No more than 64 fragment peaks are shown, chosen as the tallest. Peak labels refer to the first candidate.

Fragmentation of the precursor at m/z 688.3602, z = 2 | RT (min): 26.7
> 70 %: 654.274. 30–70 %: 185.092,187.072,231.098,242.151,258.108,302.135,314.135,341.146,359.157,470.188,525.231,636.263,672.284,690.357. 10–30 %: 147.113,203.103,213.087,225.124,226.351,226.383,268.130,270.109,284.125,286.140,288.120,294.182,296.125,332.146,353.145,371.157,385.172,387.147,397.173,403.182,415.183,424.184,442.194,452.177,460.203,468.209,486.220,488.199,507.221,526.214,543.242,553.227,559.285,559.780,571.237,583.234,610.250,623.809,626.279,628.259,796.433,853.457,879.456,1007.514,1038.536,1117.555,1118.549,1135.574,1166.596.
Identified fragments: 147.113 y1 +K | 294.182 y2 +F | 242.151 b2 +LQ | 1117.555 y9-NH3 | 559.285 y9-NH3²⁺ | 225.124 b2-NH3
Interpretation: LQQQFNSHVFK
Assignment confidence: strong
Other contenders: none close
PTMs: none | Explained intensity: 7% | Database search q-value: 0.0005 | Source protein: Unconventional myosin-Vb (MYO5B, Q9ULV0) | Species: Homo sapiens | Precursor neutral mass: 1374.706 Da | Order not shown by the fragments: L1-Q2, Q3-V9

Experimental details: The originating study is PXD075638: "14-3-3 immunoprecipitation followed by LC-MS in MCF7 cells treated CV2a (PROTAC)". The sample material stems from Homo sapiens. Experimental condition: strain: MCF7; material: cells; extract: pan-14-3-3 immunoprecipitation. Peptides were produced with trypsin as the protease. Instrument = Orbitrap Exploris 480; fragmentation = HCD.